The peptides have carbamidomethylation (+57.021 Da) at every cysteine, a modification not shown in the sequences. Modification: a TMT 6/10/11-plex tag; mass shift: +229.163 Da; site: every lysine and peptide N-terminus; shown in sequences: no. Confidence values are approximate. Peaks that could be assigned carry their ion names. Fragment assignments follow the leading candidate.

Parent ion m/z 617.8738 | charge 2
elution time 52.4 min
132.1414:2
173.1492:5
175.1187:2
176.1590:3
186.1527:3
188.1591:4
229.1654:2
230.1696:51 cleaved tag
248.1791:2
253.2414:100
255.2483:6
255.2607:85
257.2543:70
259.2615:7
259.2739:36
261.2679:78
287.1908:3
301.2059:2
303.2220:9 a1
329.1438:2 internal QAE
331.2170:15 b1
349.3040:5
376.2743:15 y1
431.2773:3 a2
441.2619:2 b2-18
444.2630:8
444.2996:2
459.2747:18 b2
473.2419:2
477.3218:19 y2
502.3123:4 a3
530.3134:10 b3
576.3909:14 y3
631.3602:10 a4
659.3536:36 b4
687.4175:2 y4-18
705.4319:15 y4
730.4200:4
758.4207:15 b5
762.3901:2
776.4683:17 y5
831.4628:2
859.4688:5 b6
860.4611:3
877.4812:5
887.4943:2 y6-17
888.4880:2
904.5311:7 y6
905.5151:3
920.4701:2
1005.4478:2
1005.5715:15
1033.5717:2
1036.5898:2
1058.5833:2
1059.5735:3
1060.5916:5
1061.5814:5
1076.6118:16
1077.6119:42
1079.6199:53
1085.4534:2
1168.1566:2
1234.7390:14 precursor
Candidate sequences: {"TQAEVTK": 0.99}
Bond coverage: 6 of 6; Protein match: Tektin (MGAL_10B089700, A0A8B6FPY5); Residues: 97-103; Residues whose order the peaks leave open: none

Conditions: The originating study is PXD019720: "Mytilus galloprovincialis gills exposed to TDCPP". The origin of the sample is Mytilus galloprovincialis. Sample details: run type: fraction series; material: gills; mixed conditions: control, solvent control (acetone) and TDCPP 10 µg/L at 7 and 28 days; extract: high pH reversed-phase peptide fraction; fraction: fraction 4. The protease used was trypsin. Tandem mass spectra were obtained on LTQ Orbitrap Elite.